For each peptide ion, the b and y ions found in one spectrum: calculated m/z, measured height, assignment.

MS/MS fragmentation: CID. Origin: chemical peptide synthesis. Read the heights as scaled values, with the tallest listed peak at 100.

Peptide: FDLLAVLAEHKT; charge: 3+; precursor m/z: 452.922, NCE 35
	193.1133[1] "y3++"
	248.1605[3] "y2"
	257.6346[1] "y4++"
	263.1026[8] "b2"
	293.1532[3] "y5++"
	349.6952[7] "y6++"
	376.1867[7] "b3"
	385.2194[4] "y3"
	399.2294[6] "y7++"
	434.7480[41] "y8++"
	489.2708[1] "b4"
	491.2900[50] "y9++"
	514.2620[5] "y4"
	547.8320[29] "y10++"
	555.3031[3] "b10++"
	560.3079[3] "b5"
	585.2991[11] "y5"
	605.3455[100] "y11++"
	619.3506[9] "b11++"
	659.3763[7] "b6"
	698.3832[6] "y6"
	772.4603[3] "b7"
	797.4516[2] "y7"
	843.4974[1] "b8"
	868.4887[1] "y8"
	972.5400[1] "b9"
	981.5728[1] "y9"
	1109.5990[1] "b10"

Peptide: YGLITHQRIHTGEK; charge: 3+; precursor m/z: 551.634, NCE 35
	167.0921[1] "y3++"
	217.6159[1] "y4++"
	221.0921[15] "b2"
	276.1554[1] "y2"
	286.1454[1] "y5++"
	333.1768[2] "y3"
	334.1761[20] "b3"
	343.1870[1] "b6++"
	407.2163[1] "b7++"
	420.7379[4] "y7++"
	434.2245[6] "y4"
	447.2602[4] "b4"
	484.7672[10] "y8++"
	485.2669[12] "b8++"
	548.3079[1] "b5"
	553.2967[1] "y9++"
	571.2834[3] "y5"
	603.8206[68] "y10++"
	610.3384[4] "b10++"
	660.3625[62] "y11++"
	660.8622[64] "b11++"
	684.3675[2] "y6"
	685.3668[5] "b6"
	689.3729[3] "b12++"
	716.9046[30] "y12++"
	745.4153[100] "y13++"
	753.8942[37] "b13++"
	813.4254[1] "b7"
	840.4686[1] "y7"
	968.5272[1] "y8"
	969.5265[1] "b8"
	1082.6106[1] "b9"
	1105.5861[1] "y9"
	1206.6338[1] "y10"
	1219.6694[1] "b10"

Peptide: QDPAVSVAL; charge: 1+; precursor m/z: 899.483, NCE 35
	302.2074[1] "y3"
	341.1456[3] "b3"
	389.2395[2] "y4"
	412.1827[4] "b4"
	488.3079[5] "y5"
	511.2511[31] "b5"
	559.3450[4] "y6"
	598.2831[14] "b6"
	656.3978[35] "y7"
	697.3515[80] "b7"
	768.3887[100] "b8"
	771.4247[1] "y8"

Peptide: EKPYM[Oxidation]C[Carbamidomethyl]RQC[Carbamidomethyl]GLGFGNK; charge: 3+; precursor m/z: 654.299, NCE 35
	233.1264[1] "y4++"
	258.1448[1] "b2"
	261.1557[1] "y2"
	318.1772[1] "y3"
	318.1792[1] "y6++"
	333.1518[1] "b5++"
	355.1976[1] "b3"
	413.1671[1] "b6++"
	426.7053[1] "y8++"
	465.2456[1] "y4"
	491.2177[1] "b7++"
	518.2609[1] "b4"
	522.2671[1] "y5"
	555.2469[1] "b8++"
	568.7851[19] "y10++"
	635.2623[1] "b9++"
	635.3511[1] "y6"
	648.8004[31] "y11++"
	663.7730[1] "b10++"
	665.2963[1] "b5"
	692.3726[1] "y7"
	720.3151[1] "b11++"
	722.3181[3] "y12++"
	748.8258[1] "b12++"
	803.8498[4] "y13++"
	822.3600[1] "b13++"
	825.3270[1] "b6"
	850.8707[1] "b14++"
	852.3762[100] "y14++"
	852.4033[100] "y8"
	907.8922[5] "b15++"
	980.4619[1] "y9"
	981.4281[1] "b7"
	1109.4867[1] "b8"
	1136.5630[1] "y10"
	1443.6290[1] "y12"

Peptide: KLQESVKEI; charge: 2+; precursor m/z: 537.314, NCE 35
	242.1863[10] "b2"
	250.1474[1] "b4++"
	261.1445[8] "y2"
	288.1736[1] "y5++"
	343.1976[1] "b6++"
	370.2449[6] "b3"
	389.2395[29] "y3"
	407.2451[5] "b7++"
	416.7242[3] "y7++"
	471.7664[100] "b8++"
	473.2662[16] "y8++"
	488.3079[7] "y4"
	499.2875[12] "b4"
	575.3399[15] "y5"
	586.3195[5] "b5"
	685.3879[46] "b6"
	704.3825[14] "y6"
	813.4828[65] "b7"
	832.4411[15] "y7"
	942.5255[3] "b8"
	945.5251[23] "y8"

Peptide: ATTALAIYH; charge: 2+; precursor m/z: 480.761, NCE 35
	156.0768[4] "y1"
	173.0921[18] "b2"
	252.1343[1] "y4++"
	274.1397[2] "b3"
	308.6763[1] "y5++"
	319.1401[25] "y2"
	344.1949[1] "y6++"
	345.1768[18] "b4"
	394.7187[41] "y7++"
	432.2242[55] "y3"
	445.2425[5] "y8++"
	458.2609[45] "b5"
	503.2613[100] "y4"
	529.2980[29] "b6"
	616.3453[65] "y5"
	642.3821[15] "b7"
	687.3824[29] "y6"
	788.4301[72] "y7"
	805.4454[4] "b8"
	889.4778[1] "y8"

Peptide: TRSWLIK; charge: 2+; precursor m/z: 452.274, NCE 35
	147.1128[18] "y1"
	258.1561[2] "b2"
	260.1969[12] "y2"
	266.1373[1] "b4++"
	322.6794[3] "b5++"
	345.1881[1] "b3"
	373.2809[2] "y3"
	379.2214[1] "b6++"
	401.7503[1] "y6++"
	531.2674[6] "b4"
	559.3602[1] "y4"
	644.3515[69] "b5"
	646.3923[7] "y5"
	757.4355[100] "b6"
	802.4934[1] "y6"

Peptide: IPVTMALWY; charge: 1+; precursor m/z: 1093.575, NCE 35
	310.2125[1] "b3"
	368.1605[1] "y2"
	411.2602[5] "b4"
	481.2445[1] "y3"
	542.3007[6] "b5"
	552.2817[1] "y4"
	613.3378[84] "b6"
	683.3221[3] "y5"
	726.4219[50] "b7"
	784.3698[4] "y6"
	883.4382[1] "y7"
	912.5012[100] "b8"
	980.4910[2] "y8"

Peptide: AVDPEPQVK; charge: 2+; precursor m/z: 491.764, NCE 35
	147.1128[1] "y1"
	171.1128[27] "b2"
	236.1499[1] "y4++"
	246.1812[1] "y2"
	286.1397[55] "b3"
	300.6712[1] "y5++"
	349.1976[26] "y6++"
	374.2398[1] "y3"
	383.1925[1] "b4"
	406.7111[96] "y7++"
	456.2453[2] "y8++"
	471.2926[9] "y4"
	512.2351[5] "b5"
	600.3351[2] "y5"
	609.2878[1] "b6"
	697.3879[98] "y6"
	737.3464[1] "b7"
	812.4149[100] "y7"
	836.4149[7] "b8"

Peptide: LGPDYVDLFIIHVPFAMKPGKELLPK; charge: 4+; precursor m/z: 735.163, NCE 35
	243.1619[15] "y6+++"
	244.1656[15] "y2"
	262.1691[2] "y7+++"
	268.1656[3] "b3"
	294.5200[2] "y8+++"
	300.1918[3] "y5++"
	337.2183[9] "y9+++"
	357.2496[6] "y3"
	364.2393[4] "y6++"
	383.1925[19] "b4"
	441.2764[17] "y8++"
	453.6003[3] "y12+++"
	470.3337[10] "y4"
	505.3239[4] "y9++"
	518.9741[9] "y14+++"
	546.2559[17] "b5"
	564.6603[26] "y15+++"
	599.3763[8] "y5"
	602.3550[11] "y16+++"
	606.3627[8] "y11++"
	640.0497[38] "y17+++"
	645.3243[35] "b6"
	686.3691[32] "b18+++"
	726.7672[81] "y19+++"
	727.4713[49] "y6"
	728.4232[62] "y13++"
	760.3512[19] "b7"
	765.1096[100] "y20+++"
	777.9575[52] "y14++"
	780.4255[12] "b21+++"
	784.4927[12] "y7"
	790.4296[13] "b14++"
	798.1323[100] "y21+++"
	823.4398[20] "b22+++"
	846.4869[82] "y15++"
	873.4352[10] "b8"
	881.5455[69] "y8"
	899.4824[87] "b16++"
	903.0289[61] "y16++"
	931.1801[10] "b25+++"
	959.5710[15] "y17++"
	1009.6404[9] "y9"
	1020.5037[16] "b9"
	1033.1052[7] "y18++"
	1077.5764[7] "b19++"
	1089.6472[12] "y19++"
	1106.0872[1] "b20++"
	1133.5878[9] "b10"
	1140.6809[4] "y10"
	1147.1606[5] "y20++"
	1196.6949[3] "y21++"
	1211.7180[4] "y11"
	1234.6560[1] "b22++"
	1246.6718[5] "b11"
	1291.1980[6] "b23++"
	1335.7400[1] "y23++"
	1347.7400[1] "b24++"
	1358.7865[1] "y12"
	1384.2664[3] "y24++"
	1412.7771[1] "y25++"
	1455.8392[2] "y13"
	1482.7991[1] "b13"
	1554.9076[1] "y14"
	1797.9574[1] "b16"
	1805.0507[1] "y16"

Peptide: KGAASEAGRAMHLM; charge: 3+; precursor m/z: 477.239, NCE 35
	150.0583[5] "y1"
	186.1237[1] "b2"
	208.1186[1] "b5++"
	257.1608[1] "b3"
	263.1424[20] "y2"
	266.1245[1] "y4++"
	272.6399[1] "b6++"
	308.1585[1] "b7++"
	328.1979[1] "b4"
	336.6692[1] "b8++"
	379.6936[1] "y6++"
	400.2013[6] "y3"
	408.2044[1] "y7++"
	414.7198[3] "b9++"
	415.2299[3] "b5"
	443.7229[26] "y8++"
	450.2383[4] "b10++"
	508.2442[4] "y9++"
	515.7585[16] "b11++"
	531.2418[2] "y4"
	544.2725[7] "b6"
	551.7603[8] "y10++"
	587.2788[11] "y11++"
	602.2789[2] "y5"
	615.3097[2] "b7"
	622.7974[17] "y12++"
	640.8300[47] "b13++"
	651.3081[100] "y13++"
	672.3311[1] "b8"
	758.3800[1] "y6"
	815.4015[2] "y7"
	828.4323[1] "b9"
	886.4386[2] "y8"
	899.4694[1] "b10"
	1015.4812[1] "y9"
	1030.5099[1] "b11"
	1102.5132[1] "y10"
	1173.5503[1] "y11"